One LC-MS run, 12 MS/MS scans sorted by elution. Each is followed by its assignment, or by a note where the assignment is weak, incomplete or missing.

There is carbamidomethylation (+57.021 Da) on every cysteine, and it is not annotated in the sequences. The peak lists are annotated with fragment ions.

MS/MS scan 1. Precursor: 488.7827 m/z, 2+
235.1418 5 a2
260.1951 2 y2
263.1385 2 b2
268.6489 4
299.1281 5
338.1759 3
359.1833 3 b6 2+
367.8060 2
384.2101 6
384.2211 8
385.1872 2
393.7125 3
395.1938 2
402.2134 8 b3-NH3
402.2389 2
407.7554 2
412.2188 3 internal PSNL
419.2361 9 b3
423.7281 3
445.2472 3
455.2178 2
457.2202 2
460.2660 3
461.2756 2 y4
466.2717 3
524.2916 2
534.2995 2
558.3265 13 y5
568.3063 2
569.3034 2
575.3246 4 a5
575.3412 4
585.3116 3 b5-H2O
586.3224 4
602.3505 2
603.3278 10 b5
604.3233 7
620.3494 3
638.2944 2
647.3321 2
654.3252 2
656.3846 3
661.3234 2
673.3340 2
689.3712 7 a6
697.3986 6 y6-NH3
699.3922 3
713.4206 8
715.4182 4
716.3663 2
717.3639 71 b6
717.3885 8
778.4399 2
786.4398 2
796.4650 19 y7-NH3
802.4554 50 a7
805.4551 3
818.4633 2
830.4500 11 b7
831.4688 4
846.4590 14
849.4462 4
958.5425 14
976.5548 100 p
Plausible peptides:
1. YVRPSNLK, 99%

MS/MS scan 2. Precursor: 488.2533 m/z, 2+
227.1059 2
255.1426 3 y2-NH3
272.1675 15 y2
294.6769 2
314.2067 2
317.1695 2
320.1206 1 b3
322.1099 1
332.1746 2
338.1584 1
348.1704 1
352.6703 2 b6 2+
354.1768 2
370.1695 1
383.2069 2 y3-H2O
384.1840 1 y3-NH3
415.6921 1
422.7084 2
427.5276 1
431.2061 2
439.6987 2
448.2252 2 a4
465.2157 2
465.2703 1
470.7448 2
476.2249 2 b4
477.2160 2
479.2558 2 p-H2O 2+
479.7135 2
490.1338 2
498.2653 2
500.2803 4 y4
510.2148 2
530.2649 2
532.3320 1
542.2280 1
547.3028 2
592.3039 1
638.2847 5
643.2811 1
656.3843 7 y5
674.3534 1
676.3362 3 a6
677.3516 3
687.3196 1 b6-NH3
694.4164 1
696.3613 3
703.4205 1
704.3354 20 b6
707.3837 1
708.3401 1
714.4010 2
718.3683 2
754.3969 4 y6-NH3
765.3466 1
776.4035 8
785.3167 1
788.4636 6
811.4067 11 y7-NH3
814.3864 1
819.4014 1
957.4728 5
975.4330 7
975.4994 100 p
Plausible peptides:
1. FGDRVEPR, 85%
2. something unlisted, 15%

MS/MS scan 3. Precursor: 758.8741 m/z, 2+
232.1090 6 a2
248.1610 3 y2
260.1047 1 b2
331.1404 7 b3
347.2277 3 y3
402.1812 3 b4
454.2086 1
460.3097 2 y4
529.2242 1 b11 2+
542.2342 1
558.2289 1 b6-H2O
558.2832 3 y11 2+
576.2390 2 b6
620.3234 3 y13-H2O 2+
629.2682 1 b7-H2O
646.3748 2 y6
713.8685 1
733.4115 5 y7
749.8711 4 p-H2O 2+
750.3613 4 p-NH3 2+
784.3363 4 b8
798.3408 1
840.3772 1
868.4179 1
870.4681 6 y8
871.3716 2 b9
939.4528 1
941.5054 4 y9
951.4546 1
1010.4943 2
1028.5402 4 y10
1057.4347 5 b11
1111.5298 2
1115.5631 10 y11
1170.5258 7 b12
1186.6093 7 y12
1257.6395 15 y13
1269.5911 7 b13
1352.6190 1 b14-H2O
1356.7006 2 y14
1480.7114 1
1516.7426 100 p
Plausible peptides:
1. CVAASSAHSGELVTK, 99%

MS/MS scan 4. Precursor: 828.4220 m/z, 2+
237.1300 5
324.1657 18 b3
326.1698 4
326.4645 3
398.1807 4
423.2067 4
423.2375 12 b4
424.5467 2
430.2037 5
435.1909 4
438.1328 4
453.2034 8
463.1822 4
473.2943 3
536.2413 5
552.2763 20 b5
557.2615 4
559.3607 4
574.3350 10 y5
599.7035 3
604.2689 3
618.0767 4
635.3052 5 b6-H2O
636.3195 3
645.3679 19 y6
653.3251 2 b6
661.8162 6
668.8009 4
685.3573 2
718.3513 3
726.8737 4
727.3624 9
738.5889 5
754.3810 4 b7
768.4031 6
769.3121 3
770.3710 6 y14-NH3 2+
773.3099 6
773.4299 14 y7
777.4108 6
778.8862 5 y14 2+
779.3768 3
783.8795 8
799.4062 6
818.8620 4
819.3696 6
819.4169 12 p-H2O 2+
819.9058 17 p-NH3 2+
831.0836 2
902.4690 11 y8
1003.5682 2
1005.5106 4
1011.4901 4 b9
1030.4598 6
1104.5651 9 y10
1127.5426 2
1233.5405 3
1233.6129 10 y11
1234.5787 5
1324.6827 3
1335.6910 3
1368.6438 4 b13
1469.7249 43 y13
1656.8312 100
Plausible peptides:
1. VSHVETTEQATNALR, 99%

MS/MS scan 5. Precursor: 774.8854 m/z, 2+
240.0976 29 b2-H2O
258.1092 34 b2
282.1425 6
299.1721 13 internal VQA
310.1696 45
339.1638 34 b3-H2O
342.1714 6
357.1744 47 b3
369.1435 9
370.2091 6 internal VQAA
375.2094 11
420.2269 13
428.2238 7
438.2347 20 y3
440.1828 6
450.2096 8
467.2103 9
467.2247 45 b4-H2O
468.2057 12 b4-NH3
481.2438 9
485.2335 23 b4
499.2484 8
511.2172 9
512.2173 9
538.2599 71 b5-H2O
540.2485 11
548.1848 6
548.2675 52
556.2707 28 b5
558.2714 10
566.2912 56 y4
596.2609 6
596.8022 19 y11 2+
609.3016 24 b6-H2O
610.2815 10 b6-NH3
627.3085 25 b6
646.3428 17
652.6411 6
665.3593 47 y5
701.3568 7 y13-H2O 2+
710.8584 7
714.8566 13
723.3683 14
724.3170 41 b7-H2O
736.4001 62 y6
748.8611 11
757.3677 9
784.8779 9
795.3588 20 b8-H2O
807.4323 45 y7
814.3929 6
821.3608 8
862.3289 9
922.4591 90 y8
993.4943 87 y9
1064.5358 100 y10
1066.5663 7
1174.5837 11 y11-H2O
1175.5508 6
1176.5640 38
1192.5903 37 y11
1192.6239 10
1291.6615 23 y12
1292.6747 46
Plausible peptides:
1. EQVQAADAAVQQYK, 99%

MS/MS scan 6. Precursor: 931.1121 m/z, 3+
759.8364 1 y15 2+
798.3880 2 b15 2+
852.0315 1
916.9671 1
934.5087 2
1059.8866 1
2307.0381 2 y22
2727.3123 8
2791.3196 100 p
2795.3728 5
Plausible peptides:
1. DAGLKPSDINYVNAHGTSTM(ox)ADGIEAK, 60%
2. something unlisted, 40%

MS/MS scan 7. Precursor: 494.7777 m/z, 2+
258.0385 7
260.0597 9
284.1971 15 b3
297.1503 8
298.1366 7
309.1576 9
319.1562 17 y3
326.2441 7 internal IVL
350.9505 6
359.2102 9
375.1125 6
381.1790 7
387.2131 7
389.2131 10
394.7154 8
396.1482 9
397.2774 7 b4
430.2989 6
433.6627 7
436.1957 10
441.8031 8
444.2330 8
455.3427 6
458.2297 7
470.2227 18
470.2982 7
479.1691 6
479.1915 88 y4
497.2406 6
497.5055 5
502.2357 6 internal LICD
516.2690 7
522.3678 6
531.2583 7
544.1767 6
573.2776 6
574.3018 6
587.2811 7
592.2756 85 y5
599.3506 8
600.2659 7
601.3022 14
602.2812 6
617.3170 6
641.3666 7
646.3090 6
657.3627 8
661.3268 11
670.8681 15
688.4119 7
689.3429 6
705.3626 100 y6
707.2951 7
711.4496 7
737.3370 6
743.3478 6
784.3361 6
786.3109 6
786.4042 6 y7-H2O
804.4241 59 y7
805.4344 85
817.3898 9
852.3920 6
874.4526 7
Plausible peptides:
1. AIVLICDGK, 99%

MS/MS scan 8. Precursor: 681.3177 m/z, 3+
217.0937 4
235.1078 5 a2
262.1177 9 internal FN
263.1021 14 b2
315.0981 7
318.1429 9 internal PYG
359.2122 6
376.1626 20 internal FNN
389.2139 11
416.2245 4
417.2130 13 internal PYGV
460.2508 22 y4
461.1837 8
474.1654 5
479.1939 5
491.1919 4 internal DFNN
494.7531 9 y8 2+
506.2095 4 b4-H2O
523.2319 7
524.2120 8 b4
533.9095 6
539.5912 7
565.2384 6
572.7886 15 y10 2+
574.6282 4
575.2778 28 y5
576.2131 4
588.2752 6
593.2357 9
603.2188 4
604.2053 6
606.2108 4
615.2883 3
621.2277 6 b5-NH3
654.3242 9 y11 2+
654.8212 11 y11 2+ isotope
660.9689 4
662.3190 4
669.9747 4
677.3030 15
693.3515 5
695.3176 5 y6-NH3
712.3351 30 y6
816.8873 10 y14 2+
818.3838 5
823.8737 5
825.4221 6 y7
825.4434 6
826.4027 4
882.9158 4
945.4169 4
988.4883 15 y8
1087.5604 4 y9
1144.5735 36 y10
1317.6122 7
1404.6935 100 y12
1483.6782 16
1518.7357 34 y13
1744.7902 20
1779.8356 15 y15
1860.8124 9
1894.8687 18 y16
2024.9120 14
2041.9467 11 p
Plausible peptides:
1. FDFNNPYGVYLHDTPSR, 99%

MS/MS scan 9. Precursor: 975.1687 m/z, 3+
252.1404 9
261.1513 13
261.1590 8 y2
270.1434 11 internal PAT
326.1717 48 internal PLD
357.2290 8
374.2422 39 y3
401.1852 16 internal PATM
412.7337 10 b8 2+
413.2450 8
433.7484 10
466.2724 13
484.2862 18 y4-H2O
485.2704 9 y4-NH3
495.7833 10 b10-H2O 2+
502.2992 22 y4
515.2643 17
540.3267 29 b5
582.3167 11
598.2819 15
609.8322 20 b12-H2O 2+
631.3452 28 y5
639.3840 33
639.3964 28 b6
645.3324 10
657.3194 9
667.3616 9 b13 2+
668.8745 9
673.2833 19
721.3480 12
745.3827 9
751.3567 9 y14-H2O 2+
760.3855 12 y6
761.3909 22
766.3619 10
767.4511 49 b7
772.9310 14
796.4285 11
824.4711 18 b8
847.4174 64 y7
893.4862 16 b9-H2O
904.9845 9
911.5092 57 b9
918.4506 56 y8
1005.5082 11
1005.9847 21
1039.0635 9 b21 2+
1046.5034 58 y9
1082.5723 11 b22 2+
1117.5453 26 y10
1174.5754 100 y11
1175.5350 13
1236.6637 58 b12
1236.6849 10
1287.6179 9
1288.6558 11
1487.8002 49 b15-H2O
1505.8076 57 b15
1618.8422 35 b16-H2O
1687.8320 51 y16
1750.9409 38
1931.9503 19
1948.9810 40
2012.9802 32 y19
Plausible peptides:
1. RVNAVVQGSPLDPATMIGAQASEEQLNK, 99%

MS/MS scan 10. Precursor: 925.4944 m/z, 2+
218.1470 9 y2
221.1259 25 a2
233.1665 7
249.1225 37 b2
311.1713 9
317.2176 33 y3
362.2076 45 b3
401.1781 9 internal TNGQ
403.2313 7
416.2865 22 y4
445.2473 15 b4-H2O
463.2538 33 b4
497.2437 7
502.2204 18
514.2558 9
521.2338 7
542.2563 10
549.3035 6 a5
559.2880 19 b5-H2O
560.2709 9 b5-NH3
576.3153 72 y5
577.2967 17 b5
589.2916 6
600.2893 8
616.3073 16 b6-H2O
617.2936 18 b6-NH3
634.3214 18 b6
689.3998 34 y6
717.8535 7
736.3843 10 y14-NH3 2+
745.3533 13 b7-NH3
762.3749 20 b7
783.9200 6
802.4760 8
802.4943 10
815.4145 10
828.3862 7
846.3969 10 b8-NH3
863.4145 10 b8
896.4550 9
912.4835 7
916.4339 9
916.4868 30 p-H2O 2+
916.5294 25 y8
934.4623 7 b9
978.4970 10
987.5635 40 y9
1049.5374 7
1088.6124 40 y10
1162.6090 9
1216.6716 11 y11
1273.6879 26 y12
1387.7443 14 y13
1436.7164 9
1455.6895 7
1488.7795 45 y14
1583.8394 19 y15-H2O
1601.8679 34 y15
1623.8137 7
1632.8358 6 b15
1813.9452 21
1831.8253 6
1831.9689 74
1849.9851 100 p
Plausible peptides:
1. TFITNGQTANLICVVAK, 99%

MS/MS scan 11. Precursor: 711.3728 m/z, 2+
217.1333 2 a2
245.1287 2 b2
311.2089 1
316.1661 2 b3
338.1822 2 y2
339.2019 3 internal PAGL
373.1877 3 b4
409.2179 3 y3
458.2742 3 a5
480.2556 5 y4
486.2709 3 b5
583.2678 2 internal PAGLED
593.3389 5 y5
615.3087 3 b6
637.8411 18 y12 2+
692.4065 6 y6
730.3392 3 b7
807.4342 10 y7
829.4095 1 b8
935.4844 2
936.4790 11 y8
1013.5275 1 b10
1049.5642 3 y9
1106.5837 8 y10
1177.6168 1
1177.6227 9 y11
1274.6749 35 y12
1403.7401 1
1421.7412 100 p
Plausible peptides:
1. FPAGLEDVLAAYR, 99%

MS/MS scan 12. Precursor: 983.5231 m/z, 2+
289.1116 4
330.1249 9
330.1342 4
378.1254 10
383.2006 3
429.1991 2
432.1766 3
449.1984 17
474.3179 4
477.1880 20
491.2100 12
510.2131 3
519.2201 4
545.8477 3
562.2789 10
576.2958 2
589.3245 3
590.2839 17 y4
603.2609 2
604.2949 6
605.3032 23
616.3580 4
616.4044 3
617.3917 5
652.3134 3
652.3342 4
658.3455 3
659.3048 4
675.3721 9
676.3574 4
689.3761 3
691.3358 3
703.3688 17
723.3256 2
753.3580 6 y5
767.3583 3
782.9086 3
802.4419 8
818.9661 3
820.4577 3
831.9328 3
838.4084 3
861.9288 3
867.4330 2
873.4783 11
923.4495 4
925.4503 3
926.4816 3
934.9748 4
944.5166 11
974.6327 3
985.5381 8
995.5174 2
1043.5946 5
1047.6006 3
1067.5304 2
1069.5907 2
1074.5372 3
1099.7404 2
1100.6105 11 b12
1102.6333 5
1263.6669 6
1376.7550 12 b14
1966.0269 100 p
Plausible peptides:
1. KIADAVGVSSTALYMHFR, 60%
2. something unlisted, 40%

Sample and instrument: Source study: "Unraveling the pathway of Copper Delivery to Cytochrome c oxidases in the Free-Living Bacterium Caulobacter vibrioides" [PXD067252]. organism=Caulobacter vibrioides NA1000. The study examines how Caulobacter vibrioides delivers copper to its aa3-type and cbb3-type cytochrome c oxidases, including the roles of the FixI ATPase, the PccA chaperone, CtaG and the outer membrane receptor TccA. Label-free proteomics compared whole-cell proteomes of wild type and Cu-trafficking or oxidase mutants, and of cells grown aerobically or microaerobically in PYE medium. The sample: strain: NA1000; material: whole cells. Digestion protease: trypsin. MS/MS acquired on timsTOF Pro.